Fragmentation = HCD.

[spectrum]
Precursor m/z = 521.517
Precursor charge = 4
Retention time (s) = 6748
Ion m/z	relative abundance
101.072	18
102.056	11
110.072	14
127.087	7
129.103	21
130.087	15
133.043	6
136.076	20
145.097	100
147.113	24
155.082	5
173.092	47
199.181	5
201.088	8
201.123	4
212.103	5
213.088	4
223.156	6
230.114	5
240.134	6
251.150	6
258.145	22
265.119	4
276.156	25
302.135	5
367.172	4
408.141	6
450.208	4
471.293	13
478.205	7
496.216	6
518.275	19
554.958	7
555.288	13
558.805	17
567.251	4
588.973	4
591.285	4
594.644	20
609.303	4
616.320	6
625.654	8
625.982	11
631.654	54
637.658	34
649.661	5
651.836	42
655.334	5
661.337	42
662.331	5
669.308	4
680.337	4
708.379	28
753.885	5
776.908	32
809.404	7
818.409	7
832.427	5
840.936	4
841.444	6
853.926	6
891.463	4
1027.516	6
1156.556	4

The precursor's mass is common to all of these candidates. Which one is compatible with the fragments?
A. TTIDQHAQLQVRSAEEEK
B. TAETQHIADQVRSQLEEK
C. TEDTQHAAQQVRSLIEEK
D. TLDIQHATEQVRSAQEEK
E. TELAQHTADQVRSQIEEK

TAETQHIADQVRSQLEEK, labeled B. The counts of b and y ions that match are 3 for A, 14 for B, 4 for C, 4 for D and 8 for E.

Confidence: almost certain, 99%
Peak annotations: 101.072 Imm-Q | 102.056 Imm-E | 110.072 Imm-H | 129.103 y_1-H2O | 130.087 y_1-NH3 | 145.097 a_2 | 147.113 y_1 | 155.082 b_2-H2O | 173.092 b_2 | 201.088 internal AE | 212.103 internal TQ-H2O | 223.156 internal HI-CO | 230.114 internal TQ | 251.150 internal HI | 258.145 y_2-H2O | 276.156 y_2 | 302.135 b_3 | 367.172 internal TQH | 496.216 internal ETQH | 558.805 y_9++ | 594.644 y_15+++ | 616.320 y_10++ | 637.658 y_16+++ | 651.836 y_11++ | 661.337 y_17+++ | 708.379 y_12++ | 776.908 y_13++ | 832.427 y_14-NH3++ | 840.936 y_14++ | 841.444 y_14++ 13C | 891.463 y_15++